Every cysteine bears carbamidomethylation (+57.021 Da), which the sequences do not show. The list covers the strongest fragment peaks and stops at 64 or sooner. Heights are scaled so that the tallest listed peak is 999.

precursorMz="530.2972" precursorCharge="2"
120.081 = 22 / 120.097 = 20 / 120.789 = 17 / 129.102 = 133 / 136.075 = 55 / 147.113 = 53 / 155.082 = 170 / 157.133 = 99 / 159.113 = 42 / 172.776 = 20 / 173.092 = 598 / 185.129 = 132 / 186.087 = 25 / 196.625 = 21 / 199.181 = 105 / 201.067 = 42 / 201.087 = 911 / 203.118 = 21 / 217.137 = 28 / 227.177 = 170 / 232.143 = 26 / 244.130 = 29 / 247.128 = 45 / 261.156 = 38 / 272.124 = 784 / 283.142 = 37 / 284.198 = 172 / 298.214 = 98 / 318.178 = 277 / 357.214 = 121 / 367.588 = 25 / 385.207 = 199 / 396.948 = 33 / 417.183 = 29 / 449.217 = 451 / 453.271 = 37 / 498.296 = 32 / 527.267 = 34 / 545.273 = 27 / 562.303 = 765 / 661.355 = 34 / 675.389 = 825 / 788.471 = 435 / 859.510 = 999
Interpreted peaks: y1+ +K 147.113, y2+ +N 261.156, y3+ +G 318.178, y4+ +M 449.217, y5+ +L 562.303, y6+ +I 675.389, y7+ +L 788.471, y8+ +A 859.510, b2+ +AE 201.087, b3+ +A 272.124, b4+ +L 385.207, b5+ +I 498.296, y1-H2O+ 129.102, y5-NH3+ 545.273, a2+ 173.092, a3+ 244.130, a4+ 357.214, internal AL-CO 157.133, internal AL 185.129, internal LI-CO 199.181, internal LI 227.177, internal ALI 298.214
Assignment: AEALILMGNK
P(correct): 99%
Mods: none
Theoretical neutral mass: 1058.5794 Da
Error: +0.4 ppm
Bonds covered: 8 of 9
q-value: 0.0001
Observed mass: 1058.580 Da

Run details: Species in the dataset: Spodoptera frugiperda and Trichoplusia ni. The sample: strain: High Five; material: cells; extract: tryptic peptides, high pH reversed-phase prefractionated; method: MaxQuant Andromeda peak list, HCD FTMS. The digesting enzyme was trypsin. Multiply charged fragments may be listed at their singly charged m/z, since the data were charge-deconvoluted.